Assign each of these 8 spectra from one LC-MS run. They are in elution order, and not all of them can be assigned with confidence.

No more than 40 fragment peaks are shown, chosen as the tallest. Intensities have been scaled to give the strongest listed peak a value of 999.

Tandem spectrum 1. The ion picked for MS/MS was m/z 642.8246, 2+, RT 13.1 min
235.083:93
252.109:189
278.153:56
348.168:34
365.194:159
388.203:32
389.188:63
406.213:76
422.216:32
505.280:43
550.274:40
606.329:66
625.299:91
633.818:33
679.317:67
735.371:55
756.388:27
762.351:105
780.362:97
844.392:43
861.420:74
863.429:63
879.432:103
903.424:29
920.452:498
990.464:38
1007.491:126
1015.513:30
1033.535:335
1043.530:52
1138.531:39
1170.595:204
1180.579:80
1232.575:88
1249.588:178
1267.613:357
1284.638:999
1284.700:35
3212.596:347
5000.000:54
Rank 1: NHLGQETVQMK, near certain, 99%
PTMs: none | Precursor error: +4.2 ppm | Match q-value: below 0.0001 | Measured neutral mass: 1283.635 Da | Order not shown by the fragments: none
Explained peaks: b2-NH3 = 235.083 | b2 = 252.109 | y2 = 278.153 | b3-NH3 = 348.168 | b3 = 365.194 | y3-H2O = 388.203 | y3-NH3 = 389.188 | y3 = 406.213 | b4 = 422.216 | y4 = 505.280 | b5 = 550.274 | y5 = 606.329 | precursor-H2O²⁺ = 633.818 | b6 = 679.317 | y6 = 735.371 | b7-H2O = 762.351 | b7 = 780.362 | b8-H2O = 861.420 | y7 = 863.429 | b8 = 879.432 | y8-NH3 = 903.424 | y8 = 920.452 | b9-NH3 = 990.464 | b9 = 1007.491 | y9 = 1033.535 | b10 = 1138.531 | y10 = 1170.595 | precursor = 1284.638

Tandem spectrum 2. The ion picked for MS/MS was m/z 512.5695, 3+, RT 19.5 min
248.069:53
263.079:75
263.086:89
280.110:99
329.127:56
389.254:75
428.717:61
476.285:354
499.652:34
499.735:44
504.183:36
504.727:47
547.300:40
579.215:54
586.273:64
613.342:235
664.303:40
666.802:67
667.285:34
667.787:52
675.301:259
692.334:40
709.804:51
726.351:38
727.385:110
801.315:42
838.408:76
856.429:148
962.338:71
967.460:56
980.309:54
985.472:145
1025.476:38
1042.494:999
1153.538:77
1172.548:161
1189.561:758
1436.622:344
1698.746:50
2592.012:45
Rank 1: VSC[Carbamidomethyl]FGEENHSTLR, near certain, 99%
PTMs: carbamidomethylation on C3 | Precursor error: +2.1 ppm | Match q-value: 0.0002 | Measured neutral mass: 1534.687 Da | Order not shown by the fragments: T11-R13
Explained peaks: internal SC[Carbamidomethyl] = 248.069 | b3-H2O = 329.127 | y3 = 389.254 | y7²⁺ = 428.717 | y4 = 476.285 | y10-H2O²⁺ = 586.273 | y5 = 613.342 | y11²⁺ = 675.301 | y12-H2O²⁺ = 709.804 | y6 = 727.385 | y7 = 856.429 | y8-H2O = 967.460 | y8 = 985.472 | y9-NH3 = 1025.476 | y9 = 1042.494 | y10 = 1189.561 | y12 = 1436.622

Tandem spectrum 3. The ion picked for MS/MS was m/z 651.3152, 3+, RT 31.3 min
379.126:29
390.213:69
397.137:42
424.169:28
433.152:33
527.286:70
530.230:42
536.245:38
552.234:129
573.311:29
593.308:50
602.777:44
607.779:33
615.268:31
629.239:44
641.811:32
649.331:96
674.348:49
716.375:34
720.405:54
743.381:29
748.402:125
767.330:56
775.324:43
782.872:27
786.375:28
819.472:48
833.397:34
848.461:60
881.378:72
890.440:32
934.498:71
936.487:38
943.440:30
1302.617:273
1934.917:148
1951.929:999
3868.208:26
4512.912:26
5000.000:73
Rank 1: RSEYIVVSHNDFESNR, very likely, 90%
PTMs: none | Precursor error: +2.7 ppm | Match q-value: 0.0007 | Measured neutral mass: 1950.924 Da | Order not shown by the fragments: R1-Y4, V7-S8, D11-R16
Explained peaks: b9-H2O²⁺ = 527.286 | b4 = 536.245 | b10²⁺ = 593.308 | y10²⁺ = 602.777 | b11-H2O²⁺ = 641.811 | b5 = 649.331 | a6 = 720.405 | b6 = 748.402 | y6 = 767.330 | y7 = 881.378 | b8 = 934.498 | precursor = 1951.929

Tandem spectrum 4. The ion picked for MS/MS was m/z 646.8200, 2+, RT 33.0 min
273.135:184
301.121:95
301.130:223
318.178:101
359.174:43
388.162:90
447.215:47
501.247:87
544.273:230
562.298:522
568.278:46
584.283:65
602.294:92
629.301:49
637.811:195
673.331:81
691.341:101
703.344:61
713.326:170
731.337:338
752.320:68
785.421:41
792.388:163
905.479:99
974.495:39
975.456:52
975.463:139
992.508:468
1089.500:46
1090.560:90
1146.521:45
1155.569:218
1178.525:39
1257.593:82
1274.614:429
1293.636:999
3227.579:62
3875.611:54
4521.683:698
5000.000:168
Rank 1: HYSLTQPFDGK, near certain, 99%
PTMs: none | Precursor error: +4.4 ppm | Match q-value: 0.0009 | Measured neutral mass: 1291.625 Da | Order not shown by the fragments: Q6-D9
Explained peaks: a2 = 273.135 | b2 = 301.130 | b3 = 388.162 | b4 = 501.247 | b5-H2O = 584.283 | b5 = 602.294 | precursor-H2O²⁺ = 637.811 | y6-H2O = 673.331 | y6 = 691.341 | b6-NH3 = 713.326 | y7 = 792.388 | y8 = 905.479 | y9-H2O = 974.495 | y9 = 992.508 | b9 = 1089.500 | b10 = 1146.521 | y10 = 1155.569

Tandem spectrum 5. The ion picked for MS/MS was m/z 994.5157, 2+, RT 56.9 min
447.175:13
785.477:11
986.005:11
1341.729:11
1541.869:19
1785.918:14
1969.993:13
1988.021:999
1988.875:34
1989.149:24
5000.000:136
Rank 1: TTEDISGVDERPLVDLTK, toss-up, 60%
Measured neutral mass: 1987.017 Da
Explained peaks: b4 = 447.175 | y7 = 785.477 | precursor-NH3²⁺ = 986.005 | y12 = 1341.729 | y14 = 1541.869 | y16 = 1785.918 | precursor = 1988.021

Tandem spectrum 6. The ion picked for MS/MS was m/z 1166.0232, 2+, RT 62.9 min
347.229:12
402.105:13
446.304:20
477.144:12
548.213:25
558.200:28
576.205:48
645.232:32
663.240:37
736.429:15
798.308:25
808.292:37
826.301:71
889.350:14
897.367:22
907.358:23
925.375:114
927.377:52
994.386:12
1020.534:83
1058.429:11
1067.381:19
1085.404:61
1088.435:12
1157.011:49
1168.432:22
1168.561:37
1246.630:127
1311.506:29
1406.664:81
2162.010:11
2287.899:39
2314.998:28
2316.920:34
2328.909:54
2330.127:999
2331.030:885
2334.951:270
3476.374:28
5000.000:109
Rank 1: DGSC[Carbamidomethyl]GVSYVC[Carbamidomethyl]PEPGEYQVSIK, very likely, 90%
PTMs: carbamidomethylation on C4 and carbamidomethylation on C10 | Precursor error: +5.3 ppm | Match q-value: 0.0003 | Measured neutral mass: 2330.032 Da | Order not shown by the fragments: D1-G5, P11-E12, P13-Q17, S19-K21
Explained peaks: y3 = 347.229 | b4-H2O = 402.105 | y4 = 446.304 | b5 = 477.144 | a6 = 548.213 | b6-H2O = 558.200 | b6 = 576.205 | b7-H2O = 645.232 | b7 = 663.240 | a8 = 798.308 | b8-H2O = 808.292 | b8 = 826.301 | b9-H2O = 907.358 | b9 = 925.375 | y9 = 1020.534 | b10-H2O = 1067.381 | b10 = 1085.404 | precursor-H2O²⁺ = 1157.011 | y11 = 1246.630 | b12 = 1311.506 | y12 = 1406.664 | precursor = 2331.030

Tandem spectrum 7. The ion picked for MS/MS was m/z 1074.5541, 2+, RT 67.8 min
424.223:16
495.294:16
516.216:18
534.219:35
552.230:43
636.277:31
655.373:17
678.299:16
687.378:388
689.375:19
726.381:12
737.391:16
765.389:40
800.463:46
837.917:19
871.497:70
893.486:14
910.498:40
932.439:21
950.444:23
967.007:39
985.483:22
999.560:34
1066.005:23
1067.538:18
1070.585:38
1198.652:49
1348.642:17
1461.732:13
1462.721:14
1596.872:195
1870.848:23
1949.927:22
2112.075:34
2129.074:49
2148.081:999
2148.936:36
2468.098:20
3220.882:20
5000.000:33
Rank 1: SEFSTPTSIQAQAIPSALSGR, very likely, 90%
PTMs: none | Precursor error: +3.6 ppm | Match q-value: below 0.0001 | Source protein: RNA helicase (XAT740_LOCUS44919, A0A815YV78) | Measured neutral mass: 2147.094 Da | Order not shown by the fragments: S1-T5, P6-I9, P15-R21
Explained peaks: b5-H2O = 534.219 | b5 = 552.230 | y7 = 687.378 | y8 = 800.463 | y9 = 871.497 | b9-H2O = 932.439 | b9 = 950.444 | y10 = 999.560 | y11 = 1070.585 | y12 = 1198.652 | b13 = 1348.642 | b14 = 1461.732 | y16 = 1596.872 | precursor = 2148.081

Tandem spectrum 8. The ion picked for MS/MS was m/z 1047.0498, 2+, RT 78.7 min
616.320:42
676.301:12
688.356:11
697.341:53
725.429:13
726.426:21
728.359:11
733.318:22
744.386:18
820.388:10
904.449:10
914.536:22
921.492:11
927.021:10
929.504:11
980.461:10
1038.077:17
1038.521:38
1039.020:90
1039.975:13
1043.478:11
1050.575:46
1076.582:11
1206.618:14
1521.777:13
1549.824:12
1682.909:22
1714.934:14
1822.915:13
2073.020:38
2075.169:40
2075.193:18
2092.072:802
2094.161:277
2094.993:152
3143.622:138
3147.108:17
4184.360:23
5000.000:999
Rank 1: NHIGQFPADADLNLLDIAR, toss-up, 60%
Measured neutral mass: 2092.085 Da
Explained peaks: b6 = 697.341 | y17²⁺ = 921.492 | b9 = 980.461 | precursor-NH3²⁺ = 1038.521 | precursor-NH3²⁺ M+1 = 1039.020

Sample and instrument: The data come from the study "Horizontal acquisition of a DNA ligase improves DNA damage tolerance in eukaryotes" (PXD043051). Biological source: Adineta vaga. Conditions of this sample: material: whole animal soluble protein extract. Protease for the digest: trypsin. The measurements were made on timsTOF Pro.